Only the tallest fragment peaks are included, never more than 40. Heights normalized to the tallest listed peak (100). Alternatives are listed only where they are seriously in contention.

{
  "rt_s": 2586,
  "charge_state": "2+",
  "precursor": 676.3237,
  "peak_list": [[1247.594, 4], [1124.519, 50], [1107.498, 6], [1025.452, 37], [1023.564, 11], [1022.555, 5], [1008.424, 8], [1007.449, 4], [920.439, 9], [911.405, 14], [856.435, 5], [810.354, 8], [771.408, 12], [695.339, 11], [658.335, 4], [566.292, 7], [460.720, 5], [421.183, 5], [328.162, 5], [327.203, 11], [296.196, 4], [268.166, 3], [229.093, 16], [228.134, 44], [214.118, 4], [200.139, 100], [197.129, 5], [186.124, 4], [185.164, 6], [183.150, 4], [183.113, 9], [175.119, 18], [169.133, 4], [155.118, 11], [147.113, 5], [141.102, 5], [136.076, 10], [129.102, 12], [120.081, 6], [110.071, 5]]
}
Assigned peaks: y1+ +R (175.119), y4+ +YID (566.292), y5+ +E (695.339), y6+ +D (810.354), y7+ +T (911.405), y8+ +N (1025.452), y9+ +V (1124.519), b2+ +NI (228.134), b3+ +V (327.203), y8-H2O+ (1007.449), y8-NH3+ (1008.424), y9-NH3+ (1107.498), a2+ (200.139), internal-VN-CO (186.124), internal-VN (214.118), Y immonium (136.076)
Matches: {"NIVNTDEYIDR": "good"}
Chemical formula: C57H90N16O22
Calculated mass: 1350.6416 Da
Share of listed intensity explained: 68%
Backbone bonds with an ion: 7 of 10
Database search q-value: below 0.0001
Neutral mass: 1350.633 Da

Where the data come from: Species: Maribacter sp. MAR_2009_72. Recorded for this sample: strain: MAR_2009_72 (DSM 29384); material: cells; medium: HaHa_100V with 0.3 g/L casamino acids; treatment: galactose; dose: 2 g/L; time: harvest at OD600 0.25. The protease here was trypsin. Fragment spectra were generated by HCD and measured on Q Exactive HF.